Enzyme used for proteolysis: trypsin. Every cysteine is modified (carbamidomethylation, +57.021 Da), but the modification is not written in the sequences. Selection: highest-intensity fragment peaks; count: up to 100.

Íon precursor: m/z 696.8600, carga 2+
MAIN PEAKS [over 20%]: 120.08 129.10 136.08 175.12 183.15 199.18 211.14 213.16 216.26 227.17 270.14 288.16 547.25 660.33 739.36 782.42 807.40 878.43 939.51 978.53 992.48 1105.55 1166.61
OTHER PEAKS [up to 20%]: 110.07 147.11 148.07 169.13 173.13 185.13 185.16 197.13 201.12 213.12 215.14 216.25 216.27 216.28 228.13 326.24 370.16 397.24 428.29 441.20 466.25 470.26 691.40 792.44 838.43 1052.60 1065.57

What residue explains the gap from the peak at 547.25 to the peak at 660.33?
Between the peaks lies a gap of 113.08, matching leucine or isoleucine (L/I), for which the residue mass is 113.08.

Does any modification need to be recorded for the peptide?
No, there is none to report.

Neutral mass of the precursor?
Mass (neutral) 1391.705 Da, computed as (m/z − 1.00728) × 2.

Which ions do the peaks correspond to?
175.12 is y1 +R, 547.25 is y4 +NEE, 660.33 is y5 +L, 807.40 is y6 +F, 878.43 is y7 +A, 992.48 is y8 +N, 1105.55 is y9 +L, 288.16 is b3 +SSL, 270.14 is b3-18, 173.13 is int(SL-28), 199.18 is int(LL-28), 201.12 is int(SL), 227.17 is int(LL), 228.13 is int(LN), 120.08 is immonium F

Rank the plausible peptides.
{"SSLLNAFLNEER": "firm"}